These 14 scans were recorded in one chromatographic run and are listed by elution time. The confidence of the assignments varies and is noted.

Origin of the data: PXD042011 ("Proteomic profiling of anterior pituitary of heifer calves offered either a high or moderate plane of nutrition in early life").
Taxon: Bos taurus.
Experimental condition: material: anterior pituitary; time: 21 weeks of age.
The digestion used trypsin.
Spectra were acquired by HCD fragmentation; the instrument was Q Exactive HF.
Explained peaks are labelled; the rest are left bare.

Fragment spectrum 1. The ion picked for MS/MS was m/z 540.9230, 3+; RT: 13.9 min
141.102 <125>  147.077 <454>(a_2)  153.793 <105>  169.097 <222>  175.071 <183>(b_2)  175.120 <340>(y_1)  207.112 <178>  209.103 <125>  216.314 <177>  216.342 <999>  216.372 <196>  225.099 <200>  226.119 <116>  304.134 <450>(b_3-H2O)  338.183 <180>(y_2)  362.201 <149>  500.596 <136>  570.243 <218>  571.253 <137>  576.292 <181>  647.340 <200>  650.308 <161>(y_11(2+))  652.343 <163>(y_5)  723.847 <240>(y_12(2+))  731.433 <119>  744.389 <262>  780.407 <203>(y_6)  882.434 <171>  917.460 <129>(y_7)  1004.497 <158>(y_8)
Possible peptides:
* SSFSAHSHQSQVYR, high, 99%

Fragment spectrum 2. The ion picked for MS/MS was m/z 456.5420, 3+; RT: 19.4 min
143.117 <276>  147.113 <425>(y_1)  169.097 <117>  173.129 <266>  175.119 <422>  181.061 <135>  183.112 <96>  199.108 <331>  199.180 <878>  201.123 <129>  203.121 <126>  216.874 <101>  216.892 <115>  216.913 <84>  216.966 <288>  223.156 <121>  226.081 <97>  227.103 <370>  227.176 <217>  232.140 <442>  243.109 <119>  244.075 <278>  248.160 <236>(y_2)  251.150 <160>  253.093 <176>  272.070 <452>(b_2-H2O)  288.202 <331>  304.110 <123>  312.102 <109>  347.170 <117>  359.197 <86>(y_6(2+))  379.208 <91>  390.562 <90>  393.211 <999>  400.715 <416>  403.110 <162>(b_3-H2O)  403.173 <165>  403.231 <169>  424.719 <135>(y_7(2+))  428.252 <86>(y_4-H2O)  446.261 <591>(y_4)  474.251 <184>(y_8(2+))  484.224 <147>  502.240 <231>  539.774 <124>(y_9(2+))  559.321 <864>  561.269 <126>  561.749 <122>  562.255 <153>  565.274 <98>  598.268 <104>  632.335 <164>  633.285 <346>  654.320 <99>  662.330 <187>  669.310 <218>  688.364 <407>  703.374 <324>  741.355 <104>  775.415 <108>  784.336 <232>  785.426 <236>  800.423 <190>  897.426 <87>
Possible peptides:
* EC[Carbamidomethyl]MVMRDPTTK, high, 99%

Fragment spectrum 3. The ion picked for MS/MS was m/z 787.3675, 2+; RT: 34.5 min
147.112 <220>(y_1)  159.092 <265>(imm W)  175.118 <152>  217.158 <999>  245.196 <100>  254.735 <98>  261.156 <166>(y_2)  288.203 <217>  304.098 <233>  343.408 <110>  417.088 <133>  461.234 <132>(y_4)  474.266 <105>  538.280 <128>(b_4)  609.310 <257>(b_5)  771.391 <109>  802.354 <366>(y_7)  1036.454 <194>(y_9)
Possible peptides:
* LTWHAYPEDAENK, high, 99%

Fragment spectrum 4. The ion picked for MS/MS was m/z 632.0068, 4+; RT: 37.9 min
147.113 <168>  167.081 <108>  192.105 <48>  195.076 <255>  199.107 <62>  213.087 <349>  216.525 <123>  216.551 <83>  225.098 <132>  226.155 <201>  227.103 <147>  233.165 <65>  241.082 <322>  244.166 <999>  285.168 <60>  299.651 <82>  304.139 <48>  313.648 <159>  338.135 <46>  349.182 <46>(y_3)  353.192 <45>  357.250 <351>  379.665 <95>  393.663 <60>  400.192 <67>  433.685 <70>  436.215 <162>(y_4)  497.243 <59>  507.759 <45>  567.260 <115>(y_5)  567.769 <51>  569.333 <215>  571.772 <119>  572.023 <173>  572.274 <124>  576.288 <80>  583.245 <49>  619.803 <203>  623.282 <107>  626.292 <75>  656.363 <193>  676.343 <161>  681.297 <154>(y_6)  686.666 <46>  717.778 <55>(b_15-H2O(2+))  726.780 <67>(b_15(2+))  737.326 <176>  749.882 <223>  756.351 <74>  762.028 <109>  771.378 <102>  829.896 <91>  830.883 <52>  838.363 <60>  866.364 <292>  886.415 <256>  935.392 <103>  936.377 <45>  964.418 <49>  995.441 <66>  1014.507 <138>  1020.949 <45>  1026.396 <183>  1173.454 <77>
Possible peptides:
* GPPSHGGHMDDGGYSMNFNMSSSR, low, 60%

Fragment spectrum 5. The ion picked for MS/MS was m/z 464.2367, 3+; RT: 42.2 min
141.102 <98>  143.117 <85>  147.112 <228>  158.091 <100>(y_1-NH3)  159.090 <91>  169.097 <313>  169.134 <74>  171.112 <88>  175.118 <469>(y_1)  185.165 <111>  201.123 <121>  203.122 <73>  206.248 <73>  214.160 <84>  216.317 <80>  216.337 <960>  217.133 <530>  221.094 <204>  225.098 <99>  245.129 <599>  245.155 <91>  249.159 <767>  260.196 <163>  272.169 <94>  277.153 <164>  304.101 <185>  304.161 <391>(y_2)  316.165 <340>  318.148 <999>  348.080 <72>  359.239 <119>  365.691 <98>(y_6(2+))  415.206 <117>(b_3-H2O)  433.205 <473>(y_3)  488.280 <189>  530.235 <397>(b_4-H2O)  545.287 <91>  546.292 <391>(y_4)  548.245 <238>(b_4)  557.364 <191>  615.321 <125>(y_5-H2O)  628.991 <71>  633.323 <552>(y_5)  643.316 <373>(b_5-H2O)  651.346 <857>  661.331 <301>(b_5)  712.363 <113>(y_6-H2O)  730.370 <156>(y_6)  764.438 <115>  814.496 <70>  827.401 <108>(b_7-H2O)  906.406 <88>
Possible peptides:
* EFRDLPSIEER, high, 99%

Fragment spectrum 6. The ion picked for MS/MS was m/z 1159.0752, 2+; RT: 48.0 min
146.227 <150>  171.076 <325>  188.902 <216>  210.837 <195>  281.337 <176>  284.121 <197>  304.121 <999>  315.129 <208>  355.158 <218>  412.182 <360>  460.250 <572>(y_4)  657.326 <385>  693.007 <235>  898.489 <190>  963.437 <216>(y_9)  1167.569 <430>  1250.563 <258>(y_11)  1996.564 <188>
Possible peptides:
* LLQSQIQQQTWTDEGTPSTR, low, 60%

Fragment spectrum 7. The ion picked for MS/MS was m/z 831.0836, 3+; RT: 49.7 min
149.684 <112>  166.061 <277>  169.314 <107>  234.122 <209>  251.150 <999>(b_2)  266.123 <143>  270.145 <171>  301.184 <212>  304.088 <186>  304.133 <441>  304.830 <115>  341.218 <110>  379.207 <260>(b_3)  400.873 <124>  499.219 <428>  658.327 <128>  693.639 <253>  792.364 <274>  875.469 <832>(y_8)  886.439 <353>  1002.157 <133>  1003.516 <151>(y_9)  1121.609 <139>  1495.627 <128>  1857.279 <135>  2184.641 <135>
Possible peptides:
* IHQQELEEGISSHQPSFAALNR, low, 60%

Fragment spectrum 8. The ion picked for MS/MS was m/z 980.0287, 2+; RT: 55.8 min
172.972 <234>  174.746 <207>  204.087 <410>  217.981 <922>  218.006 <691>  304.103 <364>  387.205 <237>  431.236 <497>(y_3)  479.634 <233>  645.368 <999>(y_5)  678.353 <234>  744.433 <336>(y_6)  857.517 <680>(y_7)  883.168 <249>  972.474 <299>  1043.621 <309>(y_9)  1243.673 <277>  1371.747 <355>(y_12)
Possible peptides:
* VVSGSGTQEASVLVTIQQR, fairly high, 90%

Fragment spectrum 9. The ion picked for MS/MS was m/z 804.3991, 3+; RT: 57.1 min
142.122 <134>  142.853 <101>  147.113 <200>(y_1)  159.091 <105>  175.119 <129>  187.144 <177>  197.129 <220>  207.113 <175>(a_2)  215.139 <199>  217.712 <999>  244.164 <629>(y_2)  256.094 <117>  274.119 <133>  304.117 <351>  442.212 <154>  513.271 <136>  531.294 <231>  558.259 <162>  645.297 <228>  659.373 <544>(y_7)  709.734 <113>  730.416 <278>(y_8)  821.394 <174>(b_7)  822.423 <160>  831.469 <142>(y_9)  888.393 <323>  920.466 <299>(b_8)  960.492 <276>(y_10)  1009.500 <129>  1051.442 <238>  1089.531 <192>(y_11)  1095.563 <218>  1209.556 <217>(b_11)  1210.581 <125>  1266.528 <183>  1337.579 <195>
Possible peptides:
* SFSKEELVSSDLEETAGTGSLPK, fairly high, 90%

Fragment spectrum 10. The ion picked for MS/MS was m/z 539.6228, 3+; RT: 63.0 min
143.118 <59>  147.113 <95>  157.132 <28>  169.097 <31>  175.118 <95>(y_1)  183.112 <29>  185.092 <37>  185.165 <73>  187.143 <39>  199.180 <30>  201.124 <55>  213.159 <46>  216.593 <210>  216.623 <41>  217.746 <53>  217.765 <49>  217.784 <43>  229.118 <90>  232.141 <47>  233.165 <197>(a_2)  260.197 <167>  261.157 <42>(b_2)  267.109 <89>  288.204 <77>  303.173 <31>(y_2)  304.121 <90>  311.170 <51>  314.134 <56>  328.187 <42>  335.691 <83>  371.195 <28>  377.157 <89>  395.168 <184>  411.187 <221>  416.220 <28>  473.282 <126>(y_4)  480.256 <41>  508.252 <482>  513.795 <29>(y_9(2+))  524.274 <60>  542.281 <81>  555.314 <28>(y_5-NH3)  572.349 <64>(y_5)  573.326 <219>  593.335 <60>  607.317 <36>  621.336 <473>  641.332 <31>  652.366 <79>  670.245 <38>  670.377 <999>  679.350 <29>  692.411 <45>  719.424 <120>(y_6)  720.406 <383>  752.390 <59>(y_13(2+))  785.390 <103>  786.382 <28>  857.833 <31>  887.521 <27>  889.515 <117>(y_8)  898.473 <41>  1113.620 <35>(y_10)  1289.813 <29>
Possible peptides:
* LFNESHGIFVGLQR, fairly high, 90%
Apparently also in the isolation window: HEQILVLDPPTDLK [z=3] - y_1 147.113, y_2 260.197, b_2 267.109, b_3 395.168, b_4 508.252, y_5 573.326, b_5 621.336, y_6 670.377, b_6 720.406

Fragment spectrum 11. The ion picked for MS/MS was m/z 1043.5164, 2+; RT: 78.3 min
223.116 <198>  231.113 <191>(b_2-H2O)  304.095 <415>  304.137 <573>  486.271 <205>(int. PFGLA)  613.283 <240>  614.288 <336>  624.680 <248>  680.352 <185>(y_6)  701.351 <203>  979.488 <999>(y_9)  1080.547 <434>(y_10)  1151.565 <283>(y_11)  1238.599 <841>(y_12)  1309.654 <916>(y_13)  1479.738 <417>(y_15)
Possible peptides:
* FTNPFGLASATPTTSSSMIR, fairly high, 90%

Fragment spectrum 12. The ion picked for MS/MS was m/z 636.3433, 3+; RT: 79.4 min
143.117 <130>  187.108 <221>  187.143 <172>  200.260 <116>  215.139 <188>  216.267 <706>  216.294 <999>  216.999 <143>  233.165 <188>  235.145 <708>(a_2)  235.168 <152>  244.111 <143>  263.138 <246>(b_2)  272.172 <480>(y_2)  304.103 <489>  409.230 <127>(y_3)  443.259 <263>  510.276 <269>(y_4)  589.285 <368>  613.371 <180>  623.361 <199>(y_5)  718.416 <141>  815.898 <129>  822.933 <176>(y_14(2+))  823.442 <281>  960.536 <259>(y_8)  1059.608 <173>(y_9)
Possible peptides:
* VYTDIQQVLSHLTHPR, fairly high, 90%

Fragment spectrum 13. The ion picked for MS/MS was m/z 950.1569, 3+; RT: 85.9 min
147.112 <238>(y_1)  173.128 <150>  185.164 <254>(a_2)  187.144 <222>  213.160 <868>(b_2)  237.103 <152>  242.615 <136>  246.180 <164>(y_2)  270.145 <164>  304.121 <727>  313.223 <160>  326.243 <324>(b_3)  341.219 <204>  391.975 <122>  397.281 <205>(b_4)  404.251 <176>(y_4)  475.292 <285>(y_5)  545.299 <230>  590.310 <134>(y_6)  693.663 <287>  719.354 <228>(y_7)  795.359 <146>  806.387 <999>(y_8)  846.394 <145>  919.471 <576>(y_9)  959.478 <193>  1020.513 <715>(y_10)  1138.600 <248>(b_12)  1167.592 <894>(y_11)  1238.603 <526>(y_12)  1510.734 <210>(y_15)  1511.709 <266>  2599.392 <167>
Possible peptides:
* VLIAGPNDASTVSLGNTAFTISEDAGTVK, high, 99%

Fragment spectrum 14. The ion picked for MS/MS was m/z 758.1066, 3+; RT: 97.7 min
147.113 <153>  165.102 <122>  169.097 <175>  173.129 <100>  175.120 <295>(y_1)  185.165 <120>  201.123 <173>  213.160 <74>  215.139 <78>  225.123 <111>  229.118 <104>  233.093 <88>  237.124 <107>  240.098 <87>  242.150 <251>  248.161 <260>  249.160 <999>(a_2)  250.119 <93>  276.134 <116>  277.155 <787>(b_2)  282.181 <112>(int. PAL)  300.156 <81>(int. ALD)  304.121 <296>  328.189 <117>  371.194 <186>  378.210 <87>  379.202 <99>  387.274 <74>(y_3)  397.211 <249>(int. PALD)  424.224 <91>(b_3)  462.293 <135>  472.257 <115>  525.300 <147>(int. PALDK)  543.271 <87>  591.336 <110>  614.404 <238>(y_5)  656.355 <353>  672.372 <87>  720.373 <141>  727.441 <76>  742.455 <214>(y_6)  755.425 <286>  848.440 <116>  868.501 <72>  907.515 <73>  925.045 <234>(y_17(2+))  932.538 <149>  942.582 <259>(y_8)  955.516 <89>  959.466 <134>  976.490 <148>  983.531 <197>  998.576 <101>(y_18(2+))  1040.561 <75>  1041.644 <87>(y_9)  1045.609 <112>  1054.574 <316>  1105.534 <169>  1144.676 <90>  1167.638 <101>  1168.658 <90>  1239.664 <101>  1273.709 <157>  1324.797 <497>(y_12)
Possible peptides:
* YIFPALDKPSVVSLQNLIVR, fairly high, 90%